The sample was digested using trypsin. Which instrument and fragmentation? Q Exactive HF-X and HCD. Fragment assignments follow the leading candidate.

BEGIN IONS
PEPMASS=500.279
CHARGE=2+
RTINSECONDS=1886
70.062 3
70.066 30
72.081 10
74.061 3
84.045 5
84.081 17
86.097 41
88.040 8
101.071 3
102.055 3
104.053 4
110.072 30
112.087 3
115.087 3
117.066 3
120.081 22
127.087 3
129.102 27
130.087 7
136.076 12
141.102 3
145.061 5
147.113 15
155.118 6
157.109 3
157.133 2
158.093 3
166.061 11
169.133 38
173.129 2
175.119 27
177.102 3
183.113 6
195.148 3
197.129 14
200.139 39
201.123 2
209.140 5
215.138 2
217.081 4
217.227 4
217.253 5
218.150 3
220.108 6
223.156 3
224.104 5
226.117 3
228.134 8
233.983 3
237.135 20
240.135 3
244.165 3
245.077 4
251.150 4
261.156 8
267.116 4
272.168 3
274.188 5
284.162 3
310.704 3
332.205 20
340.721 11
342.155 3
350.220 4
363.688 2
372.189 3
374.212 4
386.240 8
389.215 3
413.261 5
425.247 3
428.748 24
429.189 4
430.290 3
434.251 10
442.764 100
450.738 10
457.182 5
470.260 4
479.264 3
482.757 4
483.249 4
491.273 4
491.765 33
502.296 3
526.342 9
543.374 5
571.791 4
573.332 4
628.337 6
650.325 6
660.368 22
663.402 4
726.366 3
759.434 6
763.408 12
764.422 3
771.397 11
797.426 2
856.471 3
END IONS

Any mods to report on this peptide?
Negative.

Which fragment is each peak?
mz,ion
175.119,y1
274.188,y2
430.290,y3
543.374,y4
340.721,y5^2
442.764,y7^2
457.182,b4
726.366,b6
363.688,b6^2
157.109,y1-H2O
158.093,y1-NH3
413.261,y3-NH3
526.342,y4-NH3
663.402,y5-NH3
332.205,y5-NH3^2
434.251,y7-NH3^2
88.040,a1
145.061,a2
429.189,a4
491.273,p-H2O^2
491.765,p-NH3^2
223.156,int(HI-CO)
251.150,int(HI)
342.155,int(GFH)
72.081,immonium V
86.097,immonium L/I
110.072,immonium H
112.087,immonium R-NH3
120.081,immonium F

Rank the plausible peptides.
DGFHIRVR
Posterior probability: 99%
Runners-up: none

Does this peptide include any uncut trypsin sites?
Number missed: 1, directly after R6.

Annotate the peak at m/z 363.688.
m/z 363.688 is assigned as b6^2, that is, the first 6 residues (DGFHIR), charge 2+.

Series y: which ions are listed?
y1, y2, y3, y4, y5 and y7.